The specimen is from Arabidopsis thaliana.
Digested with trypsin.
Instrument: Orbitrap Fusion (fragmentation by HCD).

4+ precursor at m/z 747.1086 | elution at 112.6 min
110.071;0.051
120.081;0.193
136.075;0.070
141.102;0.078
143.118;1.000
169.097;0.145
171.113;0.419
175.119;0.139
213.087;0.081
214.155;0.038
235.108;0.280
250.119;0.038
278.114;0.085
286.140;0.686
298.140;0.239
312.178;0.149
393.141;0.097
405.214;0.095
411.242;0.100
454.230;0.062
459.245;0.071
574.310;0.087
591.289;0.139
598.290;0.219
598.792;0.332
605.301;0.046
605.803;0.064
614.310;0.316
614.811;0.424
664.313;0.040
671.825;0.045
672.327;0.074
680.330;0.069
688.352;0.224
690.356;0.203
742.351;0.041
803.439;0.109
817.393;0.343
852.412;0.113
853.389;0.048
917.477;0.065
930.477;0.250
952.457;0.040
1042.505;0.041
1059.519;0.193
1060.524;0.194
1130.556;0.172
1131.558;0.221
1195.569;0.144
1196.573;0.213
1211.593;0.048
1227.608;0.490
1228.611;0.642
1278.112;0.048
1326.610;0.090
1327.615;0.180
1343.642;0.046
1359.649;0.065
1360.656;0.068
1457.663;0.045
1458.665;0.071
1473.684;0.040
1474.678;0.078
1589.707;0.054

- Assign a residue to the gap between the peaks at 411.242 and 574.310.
  The spacing comes out at 163.068. That corresponds to tyrosine (Y), residue mass 163.063.

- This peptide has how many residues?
  Length: 25 residues.

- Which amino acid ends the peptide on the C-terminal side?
  Arginine (R)

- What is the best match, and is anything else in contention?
  GLDFPDIQHVINYDMPAEIENYVHR
Conf.: very high
Close rivals: n/a

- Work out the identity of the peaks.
  a2+ (143.118); b3+ (286.140); y10+ isotope (1228.611); y10+ (1227.608); y10++ isotope (614.811); b2+ (171.113); y6+ (817.393); y10++ (614.310); y7+ (930.477); internal-PAE (298.140); y5+ (688.352); y9+ isotope (1131.558); internal-PDIQHV (690.356); y8+ isotope (1060.524); immonium F (120.081); y8+ (1059.519); y9+ (1130.556); y2+ (312.178); internal-PA (169.097); y1+ (175.119); internal-PDIQH (591.289); y3+ (411.242); internal-NYD (393.141); y4+ (574.310); internal-NY (278.114); internal-PD (213.087); internal-PA-CO (141.102); immonium Y (136.075); y10-H2O++ isotope (605.803); internal-PDIQ (454.230); immonium H (110.071); y10-H2O++ (605.301); y8-NH3+ (1042.505); y12+ (1473.684); internal-NY-CO (250.119)

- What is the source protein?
  DEAD-box ATP-dependent RNA helicase 35 (RH35, Q9LU46), residues 460 to 484; the same sequence is also encoded elsewhere (other genes: 2).